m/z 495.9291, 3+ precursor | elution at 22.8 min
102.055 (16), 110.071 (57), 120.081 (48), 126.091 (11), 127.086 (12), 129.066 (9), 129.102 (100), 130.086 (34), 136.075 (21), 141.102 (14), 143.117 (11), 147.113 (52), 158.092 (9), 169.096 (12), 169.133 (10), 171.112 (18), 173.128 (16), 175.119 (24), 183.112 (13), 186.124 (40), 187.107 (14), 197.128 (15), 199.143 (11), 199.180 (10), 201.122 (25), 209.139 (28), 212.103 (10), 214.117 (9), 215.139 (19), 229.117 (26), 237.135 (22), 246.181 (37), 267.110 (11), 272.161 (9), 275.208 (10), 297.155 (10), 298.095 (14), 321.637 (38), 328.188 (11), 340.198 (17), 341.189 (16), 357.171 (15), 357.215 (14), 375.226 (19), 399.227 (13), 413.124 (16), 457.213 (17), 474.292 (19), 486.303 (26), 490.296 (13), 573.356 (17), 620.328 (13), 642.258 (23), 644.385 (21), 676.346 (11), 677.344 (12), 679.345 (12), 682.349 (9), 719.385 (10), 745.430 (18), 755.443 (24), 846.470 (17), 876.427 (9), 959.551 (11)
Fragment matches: 102.055 is imm E, 110.071 is imm H, 129.102 is y1-18, 130.086 is y1-17, 147.113 is y1, 246.181 is y2, 272.161 is internal VTA, 321.637 is b5^2, 328.188 is internal VVE, 357.215 is y3-18, 375.226 is y3, 399.227 is internal AVVE, 413.124 is internal C[+57.0215]HD, 457.213 is b8^2, 474.292 is y4, 573.356 is y5
Ranking:
1. TKC[+57.0215]HDVTAVVEVK [99%]
Modifications: carbamidomethylation on C3
Formula: C63H108N18O21S
Theoretical neutral mass: 1484.7657 Da
Stretches of unproven order: T1-D5, V6-A8

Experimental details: Conditions of this sample: run type: standard. Fragment ions were generated by HCD. No biological sample was used; the peptides were synthesised.